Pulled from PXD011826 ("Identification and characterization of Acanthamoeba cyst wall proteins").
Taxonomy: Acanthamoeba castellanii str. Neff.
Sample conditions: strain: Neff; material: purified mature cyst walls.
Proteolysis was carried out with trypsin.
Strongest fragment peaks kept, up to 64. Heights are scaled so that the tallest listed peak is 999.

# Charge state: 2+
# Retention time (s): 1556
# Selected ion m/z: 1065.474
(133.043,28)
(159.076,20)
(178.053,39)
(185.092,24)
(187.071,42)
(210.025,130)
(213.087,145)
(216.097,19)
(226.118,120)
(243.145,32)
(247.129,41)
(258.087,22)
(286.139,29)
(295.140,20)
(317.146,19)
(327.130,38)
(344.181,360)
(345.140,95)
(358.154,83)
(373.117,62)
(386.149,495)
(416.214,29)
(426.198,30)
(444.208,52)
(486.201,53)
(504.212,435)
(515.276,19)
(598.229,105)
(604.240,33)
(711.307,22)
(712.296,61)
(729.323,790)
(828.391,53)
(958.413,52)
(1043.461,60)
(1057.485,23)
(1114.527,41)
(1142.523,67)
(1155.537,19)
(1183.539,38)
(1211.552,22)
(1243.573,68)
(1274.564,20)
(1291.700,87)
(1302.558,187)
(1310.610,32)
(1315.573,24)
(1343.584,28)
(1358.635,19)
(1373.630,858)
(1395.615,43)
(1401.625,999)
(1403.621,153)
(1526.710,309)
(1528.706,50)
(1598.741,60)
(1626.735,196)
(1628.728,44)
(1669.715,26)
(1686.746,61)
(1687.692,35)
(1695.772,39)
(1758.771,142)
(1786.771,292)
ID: SAGEVC[+57.0215]PADRVC[+57.0215]VPQC[+57.0215]PDI
Reliability: secure, 99%
Formula: C86H140N26O31S3
Monoisotopic mass: 2128.9340 Da
Intensity explained: 86%
Bond coverage: 12 of 18
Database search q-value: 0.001
Protein: Uncharacterized protein (ACA1_083920, L8GYL6)
Protein positions: 79-97
Taxon: Acanthamoeba castellanii
Neutral mass: 2128.933 Da
Termini: one end was not made by the enzyme
Residues whose order the peaks leave open: S1-A2, P7-R10, P14-Q15, D18-I19
Marked peaks:
- y2, 247.129
- y3, 344.181
- y4, 504.212
- y6, 729.323
- y7, 828.391
- y13, 1526.710
- y14, 1686.746
- b2, 159.076
- b3, 216.097
- b4, 345.140
- b5, 444.208
- b6, 604.240
- b10, 1043.461
- b11, 1142.523
- b12, 1302.558
- b13, 1401.625
- b15, 1626.735
- b16, 1786.771
- y4-18, 486.201
- y6-18, 711.307
- y6-17, 712.296
- y14-17, 1669.715
- b4-18, 327.130
- b5-18, 426.198
- a4, 317.146
- a5, 416.214
- a11, 1114.527
- a12, 1274.564
- a13, 1373.630
- a15, 1598.741
- a16, 1758.771
- int. PD-28, 185.092
- int. GE, 187.071
- int. PD, 213.087
- int. PQ, 226.118
- int. GEV, 286.139
- int. C[+57.0215]PD, 373.117
- int. PQC[+57.0215], 386.149
- int. RVC[+57.0215]V, 515.276
- int. PQC[+57.0215]PD, 598.229
- imm C(cam), 133.043